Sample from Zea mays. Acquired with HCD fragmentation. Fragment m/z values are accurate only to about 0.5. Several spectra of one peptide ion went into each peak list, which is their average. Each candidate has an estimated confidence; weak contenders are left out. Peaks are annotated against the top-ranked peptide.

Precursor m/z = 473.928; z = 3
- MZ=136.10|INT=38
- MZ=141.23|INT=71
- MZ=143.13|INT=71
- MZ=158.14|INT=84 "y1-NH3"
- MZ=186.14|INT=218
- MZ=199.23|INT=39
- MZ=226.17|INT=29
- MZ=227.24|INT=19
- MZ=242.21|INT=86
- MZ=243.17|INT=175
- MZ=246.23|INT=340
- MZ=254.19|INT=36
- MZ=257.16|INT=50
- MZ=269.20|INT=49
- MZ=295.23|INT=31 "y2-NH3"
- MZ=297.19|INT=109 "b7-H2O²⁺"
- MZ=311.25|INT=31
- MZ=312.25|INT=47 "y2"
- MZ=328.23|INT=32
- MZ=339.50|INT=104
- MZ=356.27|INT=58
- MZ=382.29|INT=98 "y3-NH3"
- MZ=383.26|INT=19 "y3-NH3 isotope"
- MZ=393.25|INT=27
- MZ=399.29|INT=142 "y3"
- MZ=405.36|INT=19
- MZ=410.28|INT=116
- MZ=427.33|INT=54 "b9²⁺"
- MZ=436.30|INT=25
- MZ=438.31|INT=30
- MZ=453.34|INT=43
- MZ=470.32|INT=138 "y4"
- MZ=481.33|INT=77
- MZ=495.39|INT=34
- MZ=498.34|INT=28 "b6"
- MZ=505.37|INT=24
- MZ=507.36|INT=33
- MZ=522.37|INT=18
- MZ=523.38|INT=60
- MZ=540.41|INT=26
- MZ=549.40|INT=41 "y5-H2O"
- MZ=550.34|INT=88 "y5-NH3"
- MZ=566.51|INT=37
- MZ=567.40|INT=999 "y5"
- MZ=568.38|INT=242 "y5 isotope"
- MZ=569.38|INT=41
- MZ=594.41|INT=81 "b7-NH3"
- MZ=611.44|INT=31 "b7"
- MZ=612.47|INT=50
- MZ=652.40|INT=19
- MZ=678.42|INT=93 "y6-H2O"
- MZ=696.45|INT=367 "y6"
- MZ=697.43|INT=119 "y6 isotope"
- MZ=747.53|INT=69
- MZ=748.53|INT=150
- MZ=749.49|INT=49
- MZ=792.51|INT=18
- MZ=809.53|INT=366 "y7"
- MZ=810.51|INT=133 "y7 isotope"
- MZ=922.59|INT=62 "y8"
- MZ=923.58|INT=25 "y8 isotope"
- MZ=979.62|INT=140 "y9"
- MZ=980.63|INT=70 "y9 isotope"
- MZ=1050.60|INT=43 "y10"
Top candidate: ALANAGLIEPASHR (very strong)
Chemical formula: C61H102N20O19 | Share of listed intensity explained: 60% | Residues the ladder does not order: A1-N4, H13-R14